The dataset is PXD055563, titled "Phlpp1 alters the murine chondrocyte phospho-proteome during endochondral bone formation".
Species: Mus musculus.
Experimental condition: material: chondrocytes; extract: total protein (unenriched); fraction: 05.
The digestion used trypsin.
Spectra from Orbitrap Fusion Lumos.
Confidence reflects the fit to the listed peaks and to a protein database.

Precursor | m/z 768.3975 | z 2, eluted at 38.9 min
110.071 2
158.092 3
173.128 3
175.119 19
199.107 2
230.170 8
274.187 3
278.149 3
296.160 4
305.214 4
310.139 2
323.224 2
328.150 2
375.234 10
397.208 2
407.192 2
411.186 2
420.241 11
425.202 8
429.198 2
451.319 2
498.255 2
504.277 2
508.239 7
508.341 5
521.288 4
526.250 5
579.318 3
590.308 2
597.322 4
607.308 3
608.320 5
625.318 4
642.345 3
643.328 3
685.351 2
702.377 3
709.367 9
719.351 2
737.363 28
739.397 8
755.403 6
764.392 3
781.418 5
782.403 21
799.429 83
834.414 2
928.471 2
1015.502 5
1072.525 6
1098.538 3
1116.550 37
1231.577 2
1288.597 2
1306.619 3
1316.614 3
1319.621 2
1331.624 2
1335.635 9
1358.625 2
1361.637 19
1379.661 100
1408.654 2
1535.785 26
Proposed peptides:
  (+304.21)-DTSEPPTETVR: 99%
Formula: C58[13C]7H107N15[15N]2O25
Error: +0.3 ppm
Intensity explained: 60%
Cleavages seen: 9 of 10
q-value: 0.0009
Precursor neutral mass: 1534.780 Da
Peptide ends: one end was not made by the enzyme
Assignments:
175.12 y1
274.19 y2
375.23 y3
504.28 y4
702.38 y6
799.43 y7
928.47 y8
1015.50 y9
1116.55 y10
420.24 b1
521.29 b2
608.32 b3
737.36 b4
834.41 b5
158.09 y1-NH3
685.35 y6-NH3
781.42 y7-H2O
782.40 y7-NH3
1098.54 y10-H2O
590.31 b3-H2O
719.35 b4-H2O
709.37 a4
1535.79 precursor
199.11 internal-PT
278.15 internal-PPT-H2O
296.16 internal-PPT
310.14 internal-PTE-H2O
328.15 internal-PTE
411.19 internal-SEPP
425.20 internal-EPPT
429.20 internal-PTET
526.25 internal-PPTET
625.32 internal-PPTETV
305.21 cleaved tag